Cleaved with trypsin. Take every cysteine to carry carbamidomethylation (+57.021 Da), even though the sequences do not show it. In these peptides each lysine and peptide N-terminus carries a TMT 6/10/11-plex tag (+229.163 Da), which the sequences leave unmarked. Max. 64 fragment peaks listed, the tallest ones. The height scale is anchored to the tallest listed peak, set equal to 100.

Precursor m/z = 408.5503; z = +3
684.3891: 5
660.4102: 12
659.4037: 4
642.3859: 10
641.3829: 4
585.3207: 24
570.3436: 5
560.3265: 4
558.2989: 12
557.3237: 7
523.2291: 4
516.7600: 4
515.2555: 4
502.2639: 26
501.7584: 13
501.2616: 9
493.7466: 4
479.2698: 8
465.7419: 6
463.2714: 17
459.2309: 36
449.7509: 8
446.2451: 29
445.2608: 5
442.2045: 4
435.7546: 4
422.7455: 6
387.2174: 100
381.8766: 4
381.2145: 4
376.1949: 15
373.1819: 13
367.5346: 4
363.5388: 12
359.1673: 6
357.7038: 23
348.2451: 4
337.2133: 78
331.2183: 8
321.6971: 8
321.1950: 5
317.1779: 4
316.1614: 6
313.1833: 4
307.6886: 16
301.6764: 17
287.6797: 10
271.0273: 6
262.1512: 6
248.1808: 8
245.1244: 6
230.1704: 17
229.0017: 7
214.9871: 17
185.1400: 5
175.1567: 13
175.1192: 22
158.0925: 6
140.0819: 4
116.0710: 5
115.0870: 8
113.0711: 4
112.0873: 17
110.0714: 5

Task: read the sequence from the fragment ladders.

Precursor record: m/z 408.5503 | charge 3+ | neutral mass 1222.629 Da.

Stepping through the y ions from the C-terminus, beginning from water plus a proton (19.018):
y1 175.1192: +156.1014 = R
y2 262.1512: +87.0320 = S
y3 376.1949: +114.0437 = N
y4 523.2291: +147.0342 = M(+15.99)
Delta (MH+ - last y): 700.41 = a gap (residues unknown)

b series, N-terminal residue first, counted from a proton (1.007):
b1 331.2183: +330.2110 = T with the terminal +229.16
b2 446.2451: +115.0268 = D

Joining the ladders at b 446.2451 and y 523.2291: 255.17 = tentatively R + V, order unknown

Result: TD<gap 255.17>M[Oxidation]NSR, incomplete where a mass is shown.

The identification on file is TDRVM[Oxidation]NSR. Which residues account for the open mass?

RV weighs 255.170, for the gap of 255.17.
The whole peptide comes to 1222.629 Da, against 1222.629 measured.

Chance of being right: 99%
Peaks accounted for: 387.2174 is p-64^3, 459.2309 is y4-64, 446.2451 is b2, 585.3207 is b3-17, 175.1192 is y1, 230.1704 is tag ion, 301.6764 is b3^2, 112.0873 is imm(R-17), 376.1949 is y3, 558.2989 is y5-64, 331.2183 is b1, 158.0925 is y1-17, 262.1512 is y2, 359.1673 is y3-17, 245.1244 is y2-17, 684.3891 is b4-17, 523.2291 is y4